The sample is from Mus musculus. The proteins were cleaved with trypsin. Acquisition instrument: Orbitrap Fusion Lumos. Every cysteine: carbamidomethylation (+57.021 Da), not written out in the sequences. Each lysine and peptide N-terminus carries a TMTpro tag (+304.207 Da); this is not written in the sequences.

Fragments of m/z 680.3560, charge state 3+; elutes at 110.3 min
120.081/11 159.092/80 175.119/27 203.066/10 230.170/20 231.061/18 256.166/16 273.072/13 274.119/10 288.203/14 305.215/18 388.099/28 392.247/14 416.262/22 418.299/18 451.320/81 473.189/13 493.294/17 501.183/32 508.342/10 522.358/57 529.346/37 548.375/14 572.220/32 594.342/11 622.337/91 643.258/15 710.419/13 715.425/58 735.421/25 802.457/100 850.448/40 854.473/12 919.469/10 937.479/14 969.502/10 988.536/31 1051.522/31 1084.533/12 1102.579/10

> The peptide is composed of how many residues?
14 residues in total.

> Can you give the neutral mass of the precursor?
2038.046 Da, from (m/z − 1.00728) × 3.

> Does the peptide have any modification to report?
The answer is no.

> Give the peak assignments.
m/z 175.12: y1
m/z 288.20: y2
m/z 416.26: y3
m/z 529.35: y4
m/z 715.43: y5
m/z 802.46: y6
m/z 988.54: y7
m/z 1102.58: y8
m/z 392.25: b1
m/z 493.29: b2
m/z 622.34: b3
m/z 735.42: b4
m/z 850.45: b5
m/z 937.48: b6
m/z 1051.52: b7
m/z 919.47: b6-H2O
m/z 594.34: a3
m/z 203.07: int(DS)
m/z 274.12: int(WS)
m/z 159.09: imm W
m/z 305.22: tag ion

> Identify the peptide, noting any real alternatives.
{"STELDSNWSWLQLR": "near certain"}

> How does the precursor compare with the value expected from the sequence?
The m/z should be 680.3554 in theory, so the error is +0.8 ppm.

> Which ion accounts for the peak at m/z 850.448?
The annotation at m/z 850.448 is b5, which stands for the first 5 residues (STELD), charge 1+.

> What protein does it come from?
ADP-ribosylation factor GTPase-activating protein 2 (Arfgap2, Q99K28), residues 65 to 78.

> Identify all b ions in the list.
b1, b2, b3, b4, b5, b6 and b7.